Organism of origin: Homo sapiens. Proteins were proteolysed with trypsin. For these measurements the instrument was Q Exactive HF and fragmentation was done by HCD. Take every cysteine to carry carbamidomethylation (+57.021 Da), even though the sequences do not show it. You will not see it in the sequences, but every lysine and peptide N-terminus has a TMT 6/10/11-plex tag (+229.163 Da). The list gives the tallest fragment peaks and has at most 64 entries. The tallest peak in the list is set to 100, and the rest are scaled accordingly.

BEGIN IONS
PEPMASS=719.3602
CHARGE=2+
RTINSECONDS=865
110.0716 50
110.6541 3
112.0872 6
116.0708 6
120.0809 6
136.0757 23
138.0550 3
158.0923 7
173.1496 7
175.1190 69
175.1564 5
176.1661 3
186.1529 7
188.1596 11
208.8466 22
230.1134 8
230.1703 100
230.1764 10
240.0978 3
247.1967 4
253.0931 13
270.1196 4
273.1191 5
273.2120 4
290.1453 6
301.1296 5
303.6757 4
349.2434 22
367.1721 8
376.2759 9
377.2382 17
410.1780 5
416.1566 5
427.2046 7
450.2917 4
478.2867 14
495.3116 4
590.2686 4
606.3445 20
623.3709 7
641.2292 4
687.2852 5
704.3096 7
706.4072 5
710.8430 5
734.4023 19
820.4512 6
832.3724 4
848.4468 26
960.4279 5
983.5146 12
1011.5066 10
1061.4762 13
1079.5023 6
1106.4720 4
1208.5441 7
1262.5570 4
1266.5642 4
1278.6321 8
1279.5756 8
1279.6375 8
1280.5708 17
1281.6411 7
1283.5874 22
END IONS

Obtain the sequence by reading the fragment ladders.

At charge 2+, a precursor m/z of 719.3602 gives a neutral mass of 1436.706 Da.

In the y series, reading runs from the C-terminus and begins at water plus a proton (19.018):
y1 175.1190: +156.1012 = R
y2 290.1453: +115.0263 = D
y3 427.2046: +137.0593 = H
y4 590.2686: +163.0640 = Y
y5 704.3096: +114.0410 = N
y6 832.3724: +128.0628 = Q
y7 960.4279: +128.0555 = Q
y8 1061.4762: +101.0483 = T
Interval from the last y ion to the full peptide (MH+): 376.24 = F with the terminal +229.16

Series: b; read from: N-terminus; start: a proton (1.007):
b1 377.2382: +376.2309 = F with the terminal +229.16
b2 478.2867: +101.0485 = T
b3 606.3445: +128.0578 = Q
b4 734.4023: +128.0578 = Q
b5 848.4468: +114.0445 = N
b6 1011.5066: +163.0598 = Y
From the last b ion to the whole peptide (MH+, less water): 408.20 = residues left unassigned

The match is FTQQNYHDR (calculated mass 1436.700 Da).

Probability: 99%
Explained peaks: imm(H) = 110.07, imm(R-NH3) = 112.09, imm(F) = 120.08, imm(Y) = 136.08, y1-NH3 = 158.09, y1 = 175.12, internal-TQ = 230.11, tag ion = 230.17, internal-HD = 253.09, y2-NH3 = 273.12, y2 = 290.15, internal-YH = 301.13, a1 = 349.24, b1 = 377.24, y3-NH3 = 410.18, internal-YHD = 416.16, y3 = 427.20, a2 = 450.29, b2 = 478.29, y4 = 590.27, b3 = 606.34, y5-NH3 = 687.29, y5 = 704.31, a4 = 706.41, precursor-NH3++ = 710.84, b4 = 734.40, a5 = 820.45, y6 = 832.37, b5 = 848.45, y7 = 960.43, a6 = 983.51, b6 = 1011.51, y8 = 1061.48